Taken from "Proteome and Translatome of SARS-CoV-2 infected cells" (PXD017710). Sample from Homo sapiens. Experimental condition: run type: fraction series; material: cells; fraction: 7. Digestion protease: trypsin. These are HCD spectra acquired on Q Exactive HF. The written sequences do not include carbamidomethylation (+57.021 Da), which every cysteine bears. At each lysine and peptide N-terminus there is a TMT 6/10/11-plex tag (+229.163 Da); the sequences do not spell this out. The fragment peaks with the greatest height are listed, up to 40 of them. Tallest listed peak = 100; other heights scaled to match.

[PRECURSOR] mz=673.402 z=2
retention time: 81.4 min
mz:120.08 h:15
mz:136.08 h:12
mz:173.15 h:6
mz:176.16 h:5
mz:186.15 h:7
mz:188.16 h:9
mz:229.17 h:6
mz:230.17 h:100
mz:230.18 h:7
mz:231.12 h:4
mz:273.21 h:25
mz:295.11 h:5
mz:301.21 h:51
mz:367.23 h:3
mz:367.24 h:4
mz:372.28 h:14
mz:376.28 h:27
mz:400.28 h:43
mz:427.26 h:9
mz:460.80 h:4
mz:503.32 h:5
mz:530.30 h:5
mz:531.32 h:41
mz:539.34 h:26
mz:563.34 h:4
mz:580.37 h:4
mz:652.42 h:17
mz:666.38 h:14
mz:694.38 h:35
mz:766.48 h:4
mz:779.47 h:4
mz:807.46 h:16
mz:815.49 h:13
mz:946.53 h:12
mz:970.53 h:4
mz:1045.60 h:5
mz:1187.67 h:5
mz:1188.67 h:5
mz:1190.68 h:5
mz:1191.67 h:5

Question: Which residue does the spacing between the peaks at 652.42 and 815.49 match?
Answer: Observed difference: 163.07. Matching residue: tyrosine (Y). Residue mass: 163.06.

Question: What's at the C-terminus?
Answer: Lysine [K].

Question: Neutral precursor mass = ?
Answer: 1344.789 Da, obtained as 2 × (m/z − 1.00728).

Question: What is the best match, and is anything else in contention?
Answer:
1. AVMYLYK (99%)

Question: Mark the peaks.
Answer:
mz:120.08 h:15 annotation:n/a
mz:136.08 h:12 annotation:imm. Y
mz:173.15 h:6 annotation:n/a
mz:176.16 h:5 annotation:n/a
mz:186.15 h:7 annotation:n/a
mz:188.16 h:9 annotation:n/a
mz:229.17 h:6 annotation:n/a
mz:230.17 h:100 annotation:cleaved tag
mz:230.18 h:7 annotation:n/a
mz:231.12 h:4 annotation:int(VM)
mz:273.21 h:25 annotation:a1+
mz:295.11 h:5 annotation:int(MY)
mz:301.21 h:51 annotation:b1+
mz:367.23 h:3 annotation:n/a
mz:367.24 h:4 annotation:n/a
mz:372.28 h:14 annotation:a2+
mz:376.28 h:27 annotation:y1+
mz:400.28 h:43 annotation:b2+
mz:427.26 h:9 annotation:n/a
mz:460.80 h:4 annotation:n/a
mz:503.32 h:5 annotation:a3+
mz:530.30 h:5 annotation:n/a
mz:531.32 h:41 annotation:b3+
mz:539.34 h:26 annotation:y2+
mz:563.34 h:4 annotation:n/a
mz:580.37 h:4 annotation:n/a
mz:652.42 h:17 annotation:y3+
mz:666.38 h:14 annotation:a4+
mz:694.38 h:35 annotation:b4+
mz:766.48 h:4 annotation:n/a
mz:779.47 h:4 annotation:a5+
mz:807.46 h:16 annotation:b5+
mz:815.49 h:13 annotation:y4+
mz:946.53 h:12 annotation:y5+
mz:970.53 h:4 annotation:b6+
mz:1045.60 h:5 annotation:y6+
mz:1187.67 h:5 annotation:n/a
mz:1188.67 h:5 annotation:n/a
mz:1190.68 h:5 annotation:n/a
mz:1191.67 h:5 annotation:n/a

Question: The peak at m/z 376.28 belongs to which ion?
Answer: At m/z 376.28: y1+, corresponding to the last residue (K), charge 1+.

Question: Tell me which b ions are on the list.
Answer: b1, b2, b3, b4, b5 and b6.

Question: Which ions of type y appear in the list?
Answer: y1, y2, y3, y4, y5 and y6.

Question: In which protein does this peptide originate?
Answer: Protein IWS1 homolog (IWS1, Q96ST2), residues 660 to 666.